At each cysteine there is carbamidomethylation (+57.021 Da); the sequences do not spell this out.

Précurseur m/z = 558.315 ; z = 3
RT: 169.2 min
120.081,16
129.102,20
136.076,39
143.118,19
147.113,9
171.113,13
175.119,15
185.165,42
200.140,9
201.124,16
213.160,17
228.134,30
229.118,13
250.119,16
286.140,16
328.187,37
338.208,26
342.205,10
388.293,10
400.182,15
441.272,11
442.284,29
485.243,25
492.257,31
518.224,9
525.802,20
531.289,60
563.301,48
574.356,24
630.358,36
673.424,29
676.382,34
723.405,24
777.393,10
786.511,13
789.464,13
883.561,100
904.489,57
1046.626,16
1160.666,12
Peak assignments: y(1) +K at 147.11 | y(3) +LK at 388.29 | y(5) +AD at 574.36 | y(6) +V at 673.42 | y(7) +L at 786.51 | y(8) +P at 883.56 | y(8)^2 at 442.28 | y(9) +Y at 1046.63 | y(10) +N at 1160.67 | y(13)^2 +GDI at 723.41 | b(3) +GGL at 228.13 | b(5) +GD at 400.18 | y(1)-18 at 129.10 | a(3) at 200.14 | internal-LGD at 286.14 | imm Y at 136.08
Potential peptides:
* GGLGDINYPLVADLKK (confidence 0.99)
Modifications: none; Calculated mass: 1671.9196 Da; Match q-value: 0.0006; Measured neutral mass: 1671.923 Da; Cleavage: one end was not made by the enzyme; Order taken from the database: G1-L3, G4-D5, A12-D13, L14-K15

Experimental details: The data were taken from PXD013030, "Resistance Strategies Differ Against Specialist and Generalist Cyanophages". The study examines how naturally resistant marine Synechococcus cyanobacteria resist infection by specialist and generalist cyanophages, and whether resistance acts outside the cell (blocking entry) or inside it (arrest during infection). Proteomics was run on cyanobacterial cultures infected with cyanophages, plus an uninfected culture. Sample details: organism: Synechococcus; treatment: cyanophage infection. The digestion used trypsin. Setup: Q Exactive, HCD.